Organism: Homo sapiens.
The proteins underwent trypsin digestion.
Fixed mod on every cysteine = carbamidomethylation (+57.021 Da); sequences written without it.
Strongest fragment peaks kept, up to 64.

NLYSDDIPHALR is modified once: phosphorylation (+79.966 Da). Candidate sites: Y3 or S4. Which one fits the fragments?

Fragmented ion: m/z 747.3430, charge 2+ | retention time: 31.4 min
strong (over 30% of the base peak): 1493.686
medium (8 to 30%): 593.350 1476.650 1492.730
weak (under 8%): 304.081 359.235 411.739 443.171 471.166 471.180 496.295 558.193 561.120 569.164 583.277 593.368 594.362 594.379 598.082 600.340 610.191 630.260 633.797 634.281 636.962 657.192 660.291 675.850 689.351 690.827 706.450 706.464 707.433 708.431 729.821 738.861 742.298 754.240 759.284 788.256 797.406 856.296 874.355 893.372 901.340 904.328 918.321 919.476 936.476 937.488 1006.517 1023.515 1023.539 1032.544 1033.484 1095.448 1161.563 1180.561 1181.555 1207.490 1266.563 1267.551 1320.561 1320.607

The site that agrees with b3 at 471.166 and y9 at 1023.515 is Y3 and not S4. The modification is placed on Y3, which gives NLY[+79.9663]SDDIPHALR.

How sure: firm, 99%
Annotated peaks: {"precursor": 1493.69, "y5": 593.35, "b6": 788.26, "y9": 1023.52, "y6": 706.45, "y10": 1266.56, "y4": 496.30, "y3": 359.24, "b11++": 660.29, "b4": 558.19, "b3": 471.17, "internal-Y[+79.9663]SDD": 561.12, "y8-NH3": 919.48, "y8": 936.48, "b7": 901.34, "a3": 443.17}